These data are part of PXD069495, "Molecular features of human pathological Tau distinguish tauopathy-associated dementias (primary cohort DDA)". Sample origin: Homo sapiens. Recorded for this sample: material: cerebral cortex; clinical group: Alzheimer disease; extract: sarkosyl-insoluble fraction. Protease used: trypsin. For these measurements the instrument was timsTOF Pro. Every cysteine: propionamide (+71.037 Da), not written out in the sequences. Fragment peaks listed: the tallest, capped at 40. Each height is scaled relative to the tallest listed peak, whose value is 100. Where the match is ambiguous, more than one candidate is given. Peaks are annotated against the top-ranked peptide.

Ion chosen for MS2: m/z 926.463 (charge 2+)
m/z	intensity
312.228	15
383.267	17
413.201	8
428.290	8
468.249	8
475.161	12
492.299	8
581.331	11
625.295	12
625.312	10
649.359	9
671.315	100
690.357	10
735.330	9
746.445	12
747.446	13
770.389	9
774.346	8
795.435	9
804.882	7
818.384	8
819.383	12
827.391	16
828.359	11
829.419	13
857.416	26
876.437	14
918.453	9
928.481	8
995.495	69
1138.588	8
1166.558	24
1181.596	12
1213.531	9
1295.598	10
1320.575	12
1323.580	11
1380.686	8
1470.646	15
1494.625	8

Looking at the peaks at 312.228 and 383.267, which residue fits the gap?
The separation is 71.039, consistent with alanine (A) at residue mass 71.037.

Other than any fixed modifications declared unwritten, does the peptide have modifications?
No, none.

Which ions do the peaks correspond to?
y6 at 671.315; y9 at 995.495; b8 at 857.416; y11 at 1166.558; b4 at 383.267; y15^2 at 827.391; b3 at 312.228; a8 at 829.419; b11 at 1181.596; internal CEGN at 475.161; y12 at 1295.598; y13^2 at 735.330; y7 at 770.389; y15-H2O^2 at 818.384

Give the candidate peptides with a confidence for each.
VVIACEGNPQVPVHFDG
Confidence: firm, 99%

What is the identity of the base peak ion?
Peak m/z 671.315 -> y6: the last 6 residues (PVHFDG), charge 1+.